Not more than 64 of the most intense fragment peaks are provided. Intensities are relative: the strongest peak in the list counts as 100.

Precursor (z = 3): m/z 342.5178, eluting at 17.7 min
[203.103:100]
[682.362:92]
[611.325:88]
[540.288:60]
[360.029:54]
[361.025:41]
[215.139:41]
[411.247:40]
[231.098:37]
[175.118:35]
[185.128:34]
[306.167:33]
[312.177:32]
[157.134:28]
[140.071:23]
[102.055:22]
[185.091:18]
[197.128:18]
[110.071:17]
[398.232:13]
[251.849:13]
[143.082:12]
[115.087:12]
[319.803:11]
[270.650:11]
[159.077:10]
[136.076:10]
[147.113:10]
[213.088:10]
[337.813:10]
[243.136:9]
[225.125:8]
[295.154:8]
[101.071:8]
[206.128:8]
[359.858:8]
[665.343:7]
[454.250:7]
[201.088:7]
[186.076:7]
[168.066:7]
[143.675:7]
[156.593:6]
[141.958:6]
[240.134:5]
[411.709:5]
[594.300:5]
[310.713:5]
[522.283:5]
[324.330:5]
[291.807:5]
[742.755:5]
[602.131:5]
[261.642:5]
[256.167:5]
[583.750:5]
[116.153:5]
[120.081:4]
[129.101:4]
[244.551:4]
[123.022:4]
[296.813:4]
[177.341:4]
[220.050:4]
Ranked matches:
- TELAAEVHR (prob. 0.99)
Modifications: none | Elemental formula: C43H72N14O15 | Theoretical neutral mass: 1024.5302 Da | Precursor mass error: +1.4 ppm | Measured neutral mass: 1024.532 Da | Residues the ladder does not order: T1-E2
Peak assignments:
mz,ion
102.055,imm. E
110.071,imm. H
115.087,int. AA-CO
143.082,int. AA
156.593,y2++
157.134,int. LA-CO
175.118,y1+
185.128,int. LA
201.088,int. AE
203.103,a2+
206.128,y3++
213.088,b2-H2O+
215.139,int. EL-CO
225.125,int. EL-H2O
231.098,b2+
243.136,int. EL
256.167,int. LAA
261.642,y4-H2O++
270.650,y4++
295.154,y2-NH3+
306.167,y5++
312.177,y2+
398.232,y7++
411.247,y3+
522.283,y4-H2O+
540.288,y4+
594.300,y5-NH3+
611.325,y5+
665.343,y6-NH3+
682.362,y6+

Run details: Sample from Homo sapiens. The protease used was trypsin. Ions fragmented via HCD.